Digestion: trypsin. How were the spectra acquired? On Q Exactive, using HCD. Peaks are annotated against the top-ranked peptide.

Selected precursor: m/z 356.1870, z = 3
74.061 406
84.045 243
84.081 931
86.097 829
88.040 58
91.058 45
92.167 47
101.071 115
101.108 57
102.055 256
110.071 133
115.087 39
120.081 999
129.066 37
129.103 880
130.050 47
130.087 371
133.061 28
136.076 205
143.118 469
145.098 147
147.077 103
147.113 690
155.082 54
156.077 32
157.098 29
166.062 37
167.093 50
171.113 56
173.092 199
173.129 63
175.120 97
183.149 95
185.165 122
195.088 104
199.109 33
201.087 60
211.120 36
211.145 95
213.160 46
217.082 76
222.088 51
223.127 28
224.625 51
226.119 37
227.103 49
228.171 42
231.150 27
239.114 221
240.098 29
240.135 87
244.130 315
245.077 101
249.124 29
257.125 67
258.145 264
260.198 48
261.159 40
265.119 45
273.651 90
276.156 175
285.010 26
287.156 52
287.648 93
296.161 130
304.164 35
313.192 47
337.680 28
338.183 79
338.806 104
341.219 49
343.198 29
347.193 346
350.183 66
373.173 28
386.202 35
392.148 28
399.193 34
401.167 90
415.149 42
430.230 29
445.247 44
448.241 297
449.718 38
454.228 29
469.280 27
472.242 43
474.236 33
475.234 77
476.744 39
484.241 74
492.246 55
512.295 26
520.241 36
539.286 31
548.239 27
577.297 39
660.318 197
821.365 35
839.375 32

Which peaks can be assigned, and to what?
[(147.11, "y1"), (74.06, "y1++"), (276.16, "y2"), (347.19, "y3"), (448.24, "y4"), (224.63, "y4++"), (839.38, "y7"), (484.24, "y8++"), (228.17, "b2"), (343.20, "b3"), (472.24, "b4"), (129.10, "y1-H2O"), (130.09, "y1-NH3"), (258.15, "y2-H2O"), (430.23, "y4-H2O"), (577.30, "y5-H2O"), (821.37, "y7-H2O"), (475.23, "y8-H2O++"), (211.15, "b2-NH3"), (454.23, "b4-H2O"), (350.18, "parent-H2O+++"), (373.17, "internal-KDE"), (392.15, "internal-DEF"), (520.24, "internal-KDEF"), (84.05, "imm. E-H2O"), (84.08, "imm. K-NH3"), (88.04, "imm. D"), (101.11, "imm. K"), (102.06, "imm. E"), (120.08, "imm. F")]

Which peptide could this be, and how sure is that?
VKDEFTAEK [0.99]

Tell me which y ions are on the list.
y1, y2, y3, y4, y7 and y8.